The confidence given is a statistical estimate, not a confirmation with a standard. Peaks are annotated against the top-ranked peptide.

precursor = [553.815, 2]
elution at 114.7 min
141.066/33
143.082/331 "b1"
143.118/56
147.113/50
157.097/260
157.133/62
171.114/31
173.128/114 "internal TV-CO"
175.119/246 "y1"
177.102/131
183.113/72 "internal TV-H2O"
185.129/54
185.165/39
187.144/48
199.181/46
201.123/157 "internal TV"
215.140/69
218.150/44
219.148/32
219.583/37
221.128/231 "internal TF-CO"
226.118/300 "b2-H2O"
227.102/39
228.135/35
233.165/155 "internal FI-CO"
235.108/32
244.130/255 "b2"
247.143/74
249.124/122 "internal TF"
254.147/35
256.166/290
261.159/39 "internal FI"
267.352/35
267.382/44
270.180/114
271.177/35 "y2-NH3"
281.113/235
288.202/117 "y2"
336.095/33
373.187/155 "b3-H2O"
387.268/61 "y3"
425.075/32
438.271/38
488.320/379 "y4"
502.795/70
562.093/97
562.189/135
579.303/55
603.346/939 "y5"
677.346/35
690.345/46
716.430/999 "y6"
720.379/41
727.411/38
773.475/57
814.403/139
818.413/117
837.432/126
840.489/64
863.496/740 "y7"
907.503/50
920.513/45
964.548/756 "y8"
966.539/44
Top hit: [+43.0058]-VTFIDTVLR [firm]
Mods: carbamylation on the N-terminus
Molecular formula: C50H83N13O15
Calculated mass: 1105.6132 Da
Taxon: Homo sapiens
Neutral mass: 1105.615 Da
Residues the ladder does not order: none

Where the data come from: Sample organism: Homo sapiens. The protease here was trypsin. Fragmentation = HCD.